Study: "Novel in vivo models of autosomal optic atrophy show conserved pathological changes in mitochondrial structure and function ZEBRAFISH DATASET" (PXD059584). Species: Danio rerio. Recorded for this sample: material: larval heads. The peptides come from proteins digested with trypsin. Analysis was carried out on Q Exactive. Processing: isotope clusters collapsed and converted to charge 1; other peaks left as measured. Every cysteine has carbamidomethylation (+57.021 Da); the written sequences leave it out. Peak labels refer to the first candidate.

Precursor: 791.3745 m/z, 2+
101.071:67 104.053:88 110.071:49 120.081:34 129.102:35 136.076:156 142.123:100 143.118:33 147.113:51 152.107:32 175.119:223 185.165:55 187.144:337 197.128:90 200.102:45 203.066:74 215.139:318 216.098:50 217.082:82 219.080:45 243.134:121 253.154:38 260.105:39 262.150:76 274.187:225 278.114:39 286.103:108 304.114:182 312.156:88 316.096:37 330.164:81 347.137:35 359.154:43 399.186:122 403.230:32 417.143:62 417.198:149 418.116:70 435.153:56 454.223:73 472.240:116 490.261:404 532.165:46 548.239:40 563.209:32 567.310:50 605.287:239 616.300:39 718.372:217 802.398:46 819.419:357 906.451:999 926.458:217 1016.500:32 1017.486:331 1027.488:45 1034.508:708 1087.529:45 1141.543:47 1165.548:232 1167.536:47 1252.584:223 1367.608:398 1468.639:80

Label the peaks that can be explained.
* 175.119 = y1+
* 274.187 = y2+
* 403.230 = y3+
* 490.261 = y4+
* 605.287 = y5+
* 718.372 = y6+
* 819.419 = y7+
* 906.451 = y8+
* 1034.508 = y9+
* 1165.548 = y10+
* 1252.584 = y11+
* 1367.608 = y12+
* 215.139 = b2+
* 330.164 = b3+
* 417.198 = b4+
* 548.239 = b5+
* 802.398 = y7-NH3+
* 1016.500 = y9-H2O+
* 1017.486 = y9-NH3+
* 197.128 = b2-H2O+
* 312.156 = b3-H2O+
* 399.186 = b4-H2O+
* 187.144 = a2+
* 203.066 = int. DS
* 216.098 = int. QS
* 217.082 = int. TD
* 219.080 = int. SM
* 260.105 = int. MQ
* 286.103 = int. TDS-H2O
* 304.114 = int. TDS
* 347.137 = int. SMQ
* 435.153 = int. TDSM
* 101.071 = immonium Q
* 104.053 = immonium M

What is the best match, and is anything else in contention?
ITDSMQSTLDSEVR
Chance of being right: 99%
Other possibilities: none